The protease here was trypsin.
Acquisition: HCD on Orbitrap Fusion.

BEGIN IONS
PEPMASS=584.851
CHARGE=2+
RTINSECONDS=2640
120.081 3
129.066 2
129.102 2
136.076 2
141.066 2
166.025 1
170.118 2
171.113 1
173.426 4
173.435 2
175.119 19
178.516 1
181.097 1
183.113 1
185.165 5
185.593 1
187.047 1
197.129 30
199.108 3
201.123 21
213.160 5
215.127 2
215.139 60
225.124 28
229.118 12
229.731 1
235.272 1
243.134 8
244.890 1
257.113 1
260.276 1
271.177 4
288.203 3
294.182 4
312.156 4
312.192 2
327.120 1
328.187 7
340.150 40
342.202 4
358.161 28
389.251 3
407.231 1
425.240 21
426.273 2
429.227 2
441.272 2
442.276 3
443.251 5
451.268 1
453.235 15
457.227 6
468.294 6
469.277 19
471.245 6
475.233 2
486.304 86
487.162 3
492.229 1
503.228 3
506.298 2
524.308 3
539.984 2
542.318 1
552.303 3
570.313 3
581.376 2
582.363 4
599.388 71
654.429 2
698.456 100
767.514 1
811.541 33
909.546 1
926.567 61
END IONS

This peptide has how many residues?
Its length is 10 residues.

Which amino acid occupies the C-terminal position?
The residue is arginine (R).

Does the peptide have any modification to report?
No reportable modification.

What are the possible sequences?
ELDIVIPTIR - 0.99

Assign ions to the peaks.
698.46 y6
486.30 y4
599.39 y5
926.57 y8
215.14 a2
340.15 b3-18
811.54 y7
358.16 b3
225.12 b2-18
201.12 int. LD-28
469.28 y4-17
175.12 y1
453.24 b4-18
229.12 int. LD
243.13 b2
328.19 int. DIV
471.25 b4
468.29 y4-18
213.16 int. IV
443.25 a4
185.17 int. IV-28
582.36 y5-17
271.18 y2-17
294.18 int. IPT-18
342.20 int. LDI
570.31 b5
288.20 y2
552.30 b5-18
199.11 int. PT
389.25 y3
312.19 int. IPT
441.27 int. LDIV
581.38 y5-18
909.55 y8-17
542.32 a5
171.11 int. PT-28
181.10 int. PT-18

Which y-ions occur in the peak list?
y1, y2, y3, y4, y5, y6, y7 and y8.

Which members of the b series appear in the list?
b2, b3, b4 and b5.